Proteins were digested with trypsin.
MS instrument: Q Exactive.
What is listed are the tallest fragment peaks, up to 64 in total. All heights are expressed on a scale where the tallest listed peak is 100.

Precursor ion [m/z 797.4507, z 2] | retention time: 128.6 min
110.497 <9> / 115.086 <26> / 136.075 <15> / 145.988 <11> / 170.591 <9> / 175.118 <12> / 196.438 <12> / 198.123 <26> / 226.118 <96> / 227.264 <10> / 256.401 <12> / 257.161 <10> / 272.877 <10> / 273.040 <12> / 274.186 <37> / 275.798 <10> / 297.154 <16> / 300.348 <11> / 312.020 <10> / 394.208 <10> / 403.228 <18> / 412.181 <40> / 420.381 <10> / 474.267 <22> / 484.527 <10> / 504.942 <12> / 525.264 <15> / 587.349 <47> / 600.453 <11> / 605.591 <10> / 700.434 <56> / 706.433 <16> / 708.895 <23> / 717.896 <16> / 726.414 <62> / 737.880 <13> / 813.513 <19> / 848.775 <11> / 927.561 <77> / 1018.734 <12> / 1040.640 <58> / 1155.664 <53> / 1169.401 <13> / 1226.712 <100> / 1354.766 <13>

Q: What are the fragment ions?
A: 115.086 -> a2, 175.118 -> y1, 198.123 -> internal PQ-CO, 226.118 -> internal PQ, 257.161 -> y2-NH3, 274.186 -> y2, 297.154 -> internal APQ, 403.228 -> y3, 412.181 -> internal PQAD, 474.267 -> y4, 525.264 -> internal PQADL, 587.349 -> y5, 700.434 -> y6, 717.896 -> y13-NH3²⁺, 726.414 -> y13²⁺, 813.513 -> y7, 927.561 -> y8, 1040.640 -> y9, 1155.664 -> y10, 1226.712 -> y11, 1354.766 -> y12

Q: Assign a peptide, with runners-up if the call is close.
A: AAPQADLNLILAEVR
Probability correct: 0.99

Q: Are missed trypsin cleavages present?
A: No missed sites.